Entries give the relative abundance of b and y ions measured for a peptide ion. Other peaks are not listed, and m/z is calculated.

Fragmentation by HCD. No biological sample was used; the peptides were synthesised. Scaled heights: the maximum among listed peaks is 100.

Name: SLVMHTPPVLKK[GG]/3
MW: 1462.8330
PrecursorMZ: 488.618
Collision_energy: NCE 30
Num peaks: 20
201.123 57 b(2)
261.156 17 y(1)
300.192 8 b(3)
349.732 8 y(5)^2+
383.699 5 b(7)^2+
389.251 30 y(2)
398.258 27 y(6)^2+
431.232 3 b(4)
502.335 37 y(3)
517.311 24 y(8)^2+
568.291 3 b(5)
582.832 10 y(9)^2+
601.403 14 y(4)
632.366 47 y(10)^2+
669.339 14 b(6)
688.908 5 y(11)^2+
698.456 34 y(5)
795.509 100 y(6)
896.556 27 y(7)
1033.615 4 y(8)

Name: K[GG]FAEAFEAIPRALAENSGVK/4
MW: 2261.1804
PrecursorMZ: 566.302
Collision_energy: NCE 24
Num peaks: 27
147.113 2 y(1)
331.169 2 b(5)^2+
381.216 3 y(11)^3+
390.214 3 b(2)
404.703 4 b(6)^2+
461.251 4 b(3)
469.224 10 b(7)^2+
485.604 1 y(14)^3+
504.278 3 y(5)
504.743 6 b(8)^2+
534.626 5 y(15)^3+
561.285 2 b(9)^2+
571.320 89 y(11)^2+
590.293 10 b(4)
627.862 23 y(12)^2+
633.320 3 y(6)
661.330 52 b(5)
663.380 100 y(13)^2+
704.357 3 y(7)
723.380 3 b(12)^2+
727.902 68 y(14)^2+
779.922 1 b(13)^2+
801.436 12 y(15)^2+
808.399 22 b(6)
836.954 4 y(16)^2+
937.441 6 b(7)
1008.479 16 b(8)

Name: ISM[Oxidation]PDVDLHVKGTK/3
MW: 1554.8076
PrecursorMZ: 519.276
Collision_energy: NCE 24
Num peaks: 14
147.113 1 y(1)
201.123 8 b(2)
305.182 2 y(3)
348.159 4 b(3)
391.748 9 y(7)^2+
498.795 5 y(9)^2+
532.345 2 y(5)
556.309 2 y(10)^2+
604.835 100 y(11)^2+
678.353 31 y(12)^2+
721.869 46 y(13)^2+
774.334 2 b(7)
897.515 2 y(8)
1208.663 3 y(11)